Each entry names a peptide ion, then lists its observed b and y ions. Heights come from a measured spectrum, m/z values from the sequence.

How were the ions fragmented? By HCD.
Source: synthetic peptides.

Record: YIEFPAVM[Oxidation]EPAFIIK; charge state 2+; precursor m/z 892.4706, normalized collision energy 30
147.11 132 y1
260.20 166 y2
277.15 779 b2
406.20 777 b3
532.30 40 y9++
553.27 104 b4
616.34 979 y11++
688.44 296 y6
689.88 379 y12++
817.48 151 y7
964.52 241 y8
1063.59 149 y9
1134.62 125 y10
1231.68 999 y11
1264.59 42 b11
1378.74 110 y12
1507.79 115 y13

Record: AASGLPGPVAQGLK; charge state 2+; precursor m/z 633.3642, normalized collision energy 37
143.08 124 b2
147.11 209 y1
230.11 60 b3
260.20 56 y2
287.14 160 b4
317.22 59 y3
356.72 80 y7++
400.22 77 b5
433.76 144 y9++
445.28 104 y4
516.31 234 y5
712.44 182 y7
769.46 211 y8
866.51 999 y9

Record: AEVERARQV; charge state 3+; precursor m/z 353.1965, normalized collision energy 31
118.09 33 y1
201.09 120 b2
315.20 129 y5++
379.72 999 y6++
402.25 46 y3
429.25 826 y7++
473.28 149 y4
493.77 600 y8++

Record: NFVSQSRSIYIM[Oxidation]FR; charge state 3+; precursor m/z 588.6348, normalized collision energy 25
175.12 9 y1
262.12 212 b2
291.66 4 y4++
322.19 7 y2
361.19 124 b3
373.19 16 y5++
410.21 3 b7++
448.22 5 b4
453.73 8 b8++
469.22 17 y3
551.30 14 y8++
582.31 31 y4
594.81 49 y9++
658.84 67 y10++
702.36 725 y11++
745.37 77 y5
751.89 999 y12++
825.43 56 y13++
858.45 3 y6
906.44 11 b8
945.49 10 y7
1019.53 7 b9
1182.59 3 b10

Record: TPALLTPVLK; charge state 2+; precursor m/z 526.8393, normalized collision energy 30
147.11 287 y1
199.11 328 b2
260.20 145 y2
270.14 391 b3
383.23 218 b4
456.32 271 y4
476.32 999 y9++
496.31 113 b5
557.37 299 y5
597.36 52 b6
670.45 510 y6
783.53 435 y7
854.57 534 y8
951.62 44 y9

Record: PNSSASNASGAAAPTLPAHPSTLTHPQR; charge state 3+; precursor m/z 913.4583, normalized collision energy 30
175.12 116 y1
212.10 78 b2
299.14 36 b3
400.23 221 y3
457.20 134 b5
518.78 48 y9++
537.29 77 y4
587.31 118 y10++
638.34 107 y5
671.35 564 y12++
727.90 61 y13++
778.42 52 y14++
826.95 790 y15++
862.47 336 y16++
897.98 296 y17++
933.50 122 y18++
939.50 64 y8
962.01 427 y19++
1005.53 587 y20++
1036.55 999 y9
1041.05 290 y21++
1098.07 167 y22++
1141.59 274 y23++
1173.61 111 y10
1177.10 91 y24++
1220.62 103 y25++
1341.70 603 y12
1652.89 199 y15

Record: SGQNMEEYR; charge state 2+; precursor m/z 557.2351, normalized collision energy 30
145.06 185 b2
175.12 247 y1
273.12 131 b3
338.18 422 y2
387.16 54 b4
467.22 328 y3
596.27 742 y4
727.31 509 y5
841.35 999 y6
969.41 45 y7
1026.43 40 y8